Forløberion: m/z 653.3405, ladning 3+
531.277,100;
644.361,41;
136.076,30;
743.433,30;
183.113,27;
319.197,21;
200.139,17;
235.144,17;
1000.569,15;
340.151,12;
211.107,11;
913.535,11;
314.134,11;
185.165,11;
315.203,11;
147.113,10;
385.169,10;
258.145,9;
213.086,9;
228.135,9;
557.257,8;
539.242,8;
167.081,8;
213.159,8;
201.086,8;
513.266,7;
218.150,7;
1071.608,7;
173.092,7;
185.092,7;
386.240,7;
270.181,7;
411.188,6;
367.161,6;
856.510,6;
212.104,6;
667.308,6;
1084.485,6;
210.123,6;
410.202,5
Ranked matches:
* QVEAEQTTASGLVIPDTAK (confidence 99%)
Mods: none
Theoretical neutral mass: 1957.0004 Da
Precursor error: -0.4 ppm
Bond coverage: 12 of 18
Fragment ions: 147.113 y1; 173.092 internal TA; 185.092 internal PD-CO; 185.165 internal LV-CO; 200.139 a2; 201.086 internal EA; 210.123 b2-H2O; 211.107 b2-NH3; 213.086 internal PD; 213.159 internal LV; 218.150 y2; 228.135 b2; 258.145 internal SGL; 270.181 internal GLV; 314.134 internal PDT; 319.197 y3; 340.151 b3-NH3; 385.169 internal PDTA; 410.202 b4-H2O; 411.188 b4-NH3; 513.266 y5-H2O; 531.277 y5; 539.242 b5-H2O; 557.257 b5; 644.361 y6; 667.308 b6-H2O; 743.433 y7; 856.510 y8; 913.535 y9; 1000.569 y10; 1071.608 y11; 1084.485 b11-H2O

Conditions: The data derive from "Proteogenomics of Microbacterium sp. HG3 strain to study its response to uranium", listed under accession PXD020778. This sample is of Microbacterium sp. origin. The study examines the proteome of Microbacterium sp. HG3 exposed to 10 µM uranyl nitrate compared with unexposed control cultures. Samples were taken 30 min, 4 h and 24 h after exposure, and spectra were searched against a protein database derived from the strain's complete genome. Sample conditions: strain: HG3. The proteins underwent trypsin digestion. Analysis was carried out on Q Exactive HF.